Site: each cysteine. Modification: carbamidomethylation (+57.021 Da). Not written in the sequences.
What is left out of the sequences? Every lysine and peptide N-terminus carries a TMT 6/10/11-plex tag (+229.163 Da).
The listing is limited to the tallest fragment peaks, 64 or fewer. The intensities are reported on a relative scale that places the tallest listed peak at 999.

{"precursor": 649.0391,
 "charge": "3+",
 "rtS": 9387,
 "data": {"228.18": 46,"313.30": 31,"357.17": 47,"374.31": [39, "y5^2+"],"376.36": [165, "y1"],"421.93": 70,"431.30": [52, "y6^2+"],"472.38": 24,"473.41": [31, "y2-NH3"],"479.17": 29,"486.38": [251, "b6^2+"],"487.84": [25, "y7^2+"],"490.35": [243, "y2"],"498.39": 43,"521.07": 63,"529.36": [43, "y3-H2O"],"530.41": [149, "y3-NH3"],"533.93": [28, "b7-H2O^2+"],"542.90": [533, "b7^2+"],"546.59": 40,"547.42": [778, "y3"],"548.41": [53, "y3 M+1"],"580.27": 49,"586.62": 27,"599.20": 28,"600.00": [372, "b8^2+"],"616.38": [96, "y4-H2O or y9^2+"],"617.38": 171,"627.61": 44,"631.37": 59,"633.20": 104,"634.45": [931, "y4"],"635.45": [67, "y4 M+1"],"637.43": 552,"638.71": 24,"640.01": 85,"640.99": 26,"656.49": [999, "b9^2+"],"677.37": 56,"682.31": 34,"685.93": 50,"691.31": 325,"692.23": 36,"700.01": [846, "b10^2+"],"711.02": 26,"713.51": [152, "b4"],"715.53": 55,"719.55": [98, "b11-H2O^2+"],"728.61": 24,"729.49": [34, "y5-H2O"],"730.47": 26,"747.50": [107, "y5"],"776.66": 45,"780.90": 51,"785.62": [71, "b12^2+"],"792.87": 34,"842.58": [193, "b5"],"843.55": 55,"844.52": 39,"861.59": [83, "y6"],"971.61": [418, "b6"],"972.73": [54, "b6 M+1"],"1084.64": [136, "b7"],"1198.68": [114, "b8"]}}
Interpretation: LEQLEELNLSGNK [almost certain, 99%]
Modified residues: only the fixed ones
Elemental formula: C79[13C]8H147N19[15N]2O28
Calculated monoisotopic mass: 1944.0934 Da
Precursor error: +1.1 ppm
Intensity explained: 75%
Bond coverage: 9 of 12
Protein: PH domain leucine-rich repeat-containing protein phosphatase 2 (PHLPP2, Q6ZVD8)
Location: 667-679
Protein's organism: Homo sapiens

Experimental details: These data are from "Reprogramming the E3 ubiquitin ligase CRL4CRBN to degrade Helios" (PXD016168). Sample: Homo sapiens. Sample conditions: run type: fraction series; strain: Jurkat; material: cells; health: T-cell acute lymphoblastic leukemia cell line; time: 4 hours; tmt channels: vehicle (DMSO) x3, ALV1 1 µM, ALV2 1 µM; fraction: 12. Protease: trypsin. The instrument in this experiment was Orbitrap Fusion Lumos; ions were fragmented by CID. MS2 resolution: low (0.5 m/z tolerance).